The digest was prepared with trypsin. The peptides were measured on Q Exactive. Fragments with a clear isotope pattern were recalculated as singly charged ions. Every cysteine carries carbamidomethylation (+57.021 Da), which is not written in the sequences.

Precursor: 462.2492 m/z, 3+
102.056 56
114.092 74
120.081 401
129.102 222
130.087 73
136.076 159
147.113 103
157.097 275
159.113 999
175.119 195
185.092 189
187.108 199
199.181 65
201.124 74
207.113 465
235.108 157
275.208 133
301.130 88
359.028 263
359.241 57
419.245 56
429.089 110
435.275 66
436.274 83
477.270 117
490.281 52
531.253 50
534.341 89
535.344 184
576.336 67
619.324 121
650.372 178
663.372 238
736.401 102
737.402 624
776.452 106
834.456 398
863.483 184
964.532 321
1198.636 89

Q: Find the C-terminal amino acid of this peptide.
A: The residue is lysine (K).

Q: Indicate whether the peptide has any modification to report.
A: Nope.

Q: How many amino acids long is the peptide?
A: Peptide length = 13 residues.

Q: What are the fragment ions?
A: y1 (147.113) | y2 (275.208) | y4 (477.270) | y5 (576.336) | y6 (663.372) | y7 (776.452) | y8 (863.483) | y9 (964.532) | y11 (1198.636) | b2 (187.108) | y1-H2O (129.102) | y1-NH3 (130.087) | a2 (159.113) | internal SL (201.124) | internal SF-CO (207.113) | internal SF (235.108) | F immonium (120.081)

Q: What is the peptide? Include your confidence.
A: SVSFTSLSVSDKK
How sure: confident
Close rivals: none

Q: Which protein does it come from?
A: Uncharacterized protein (Tb07.27M11.720, Q57WQ8), residues 1261 to 1273.

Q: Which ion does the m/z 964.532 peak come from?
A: The peak at m/z 964.532 is y9: the last 9 residues (TSLSVSDKK), charge 1+.

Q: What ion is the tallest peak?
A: You are looking at a2 at m/z 159.113, which corresponds to the first 2 residues (SV), charge 1+, minus CO.